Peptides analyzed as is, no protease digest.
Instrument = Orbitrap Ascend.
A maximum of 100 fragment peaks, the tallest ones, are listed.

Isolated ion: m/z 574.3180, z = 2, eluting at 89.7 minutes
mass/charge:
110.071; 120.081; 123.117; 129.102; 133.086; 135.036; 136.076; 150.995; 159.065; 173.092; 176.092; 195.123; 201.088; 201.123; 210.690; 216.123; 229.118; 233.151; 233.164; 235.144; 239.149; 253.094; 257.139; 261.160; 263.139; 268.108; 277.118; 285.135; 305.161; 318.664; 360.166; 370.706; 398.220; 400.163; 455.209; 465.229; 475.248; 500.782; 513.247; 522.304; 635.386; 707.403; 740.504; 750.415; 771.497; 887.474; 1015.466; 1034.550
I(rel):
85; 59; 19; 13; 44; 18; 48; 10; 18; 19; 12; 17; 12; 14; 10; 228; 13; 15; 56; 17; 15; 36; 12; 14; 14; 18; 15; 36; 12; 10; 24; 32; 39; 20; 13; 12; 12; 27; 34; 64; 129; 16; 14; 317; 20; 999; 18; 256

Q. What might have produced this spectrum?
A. IFHDISLRF (confidence 0.99)

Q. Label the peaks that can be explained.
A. 522.304 [y4], 635.386 [y5], 750.415 [y6], 887.474 [y7], 1034.550 [y8], 261.160 [b2], 398.220 [b3], 513.247 [b4], 305.161 [y2-NH3], 233.164 [a2], 201.123 [internal IS], 229.118 [internal DI], 253.094 [internal HD], 257.139 [internal FH-CO], 285.135 [internal FH], 400.163 [internal FHD], 110.071 [immonium H], 120.081 [immonium F]

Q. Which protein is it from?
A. Small ribosomal subunit protein uS5m (MRPS5, P82675), residues 290 to 298.

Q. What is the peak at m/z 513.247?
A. Assignment for m/z 513.247: b4, i.e. the first 4 residues (IFHD), charge 1+.